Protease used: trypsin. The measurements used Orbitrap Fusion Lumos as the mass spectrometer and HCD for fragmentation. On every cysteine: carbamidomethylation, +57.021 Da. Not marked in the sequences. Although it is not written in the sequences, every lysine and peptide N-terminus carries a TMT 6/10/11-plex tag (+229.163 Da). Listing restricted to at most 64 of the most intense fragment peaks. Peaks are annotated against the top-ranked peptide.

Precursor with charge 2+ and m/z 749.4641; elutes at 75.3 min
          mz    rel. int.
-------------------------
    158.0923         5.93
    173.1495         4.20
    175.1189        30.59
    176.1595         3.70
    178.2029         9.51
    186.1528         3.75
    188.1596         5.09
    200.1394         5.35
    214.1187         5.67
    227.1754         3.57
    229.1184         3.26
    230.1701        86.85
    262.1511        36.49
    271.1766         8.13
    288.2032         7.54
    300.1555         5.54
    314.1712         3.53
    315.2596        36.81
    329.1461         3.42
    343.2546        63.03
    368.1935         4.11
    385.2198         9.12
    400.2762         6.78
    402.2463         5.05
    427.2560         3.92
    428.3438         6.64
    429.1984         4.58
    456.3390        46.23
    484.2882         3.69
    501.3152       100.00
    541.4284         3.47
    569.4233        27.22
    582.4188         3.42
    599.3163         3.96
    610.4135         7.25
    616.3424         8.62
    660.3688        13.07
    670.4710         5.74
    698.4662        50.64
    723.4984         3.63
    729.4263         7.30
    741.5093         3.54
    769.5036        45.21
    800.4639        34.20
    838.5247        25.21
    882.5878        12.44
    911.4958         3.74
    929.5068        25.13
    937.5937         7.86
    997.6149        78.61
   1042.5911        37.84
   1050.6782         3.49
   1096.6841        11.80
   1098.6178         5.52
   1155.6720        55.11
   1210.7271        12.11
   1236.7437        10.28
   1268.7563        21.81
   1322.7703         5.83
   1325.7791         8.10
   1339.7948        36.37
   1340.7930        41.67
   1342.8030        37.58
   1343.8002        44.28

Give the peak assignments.
y1+ (175.1189), y2+ (288.2032), y3+ (402.2463), y4+ (501.3152), y5+ (616.3424), y6+ (729.4263), y7+ (800.4639), y8+ (929.5068), y9+ (1042.5911), y10+ (1155.6720), b1+ (343.2546), b2+ (456.3390), b3+ (569.4233), b4+ (698.4662), b5+ (769.5036), b6+ (882.5878), b7+ (997.6149), b8+ (1096.6841), b9+ (1210.7271), y1-NH3+ (158.0923), y2-NH3+ (271.1766), y3-NH3+ (385.2198), y4-NH3+ (484.2882), y5-NH3+ (599.3163), y8-H2O+ (911.4958), a1+ (315.2596), a2+ (428.3438), a3+ (541.4284), a4+ (670.4710), a5+ (741.5093), int VN (214.1187), int LL (227.1754), int LD (229.1184), int ALD (300.1555), int LEA (314.1712), int DVN (329.1461), int LLEA (427.2560), int EALD (429.1984), whole tag (230.1701)

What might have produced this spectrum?
LLLEALDVNIR, high
Likely interfering peptide: LGPLLDVLADSR, 2+, precursor 749.44. Ions: y2+ (262.1511), b2+ (400.2762), b4+ (610.4135), y6+ (660.3688), b5+ (723.4984), b6+ (838.5247), b7+ (937.5937), b8+ (1050.6782), y10+ (1098.6178), b10+ (1236.7437)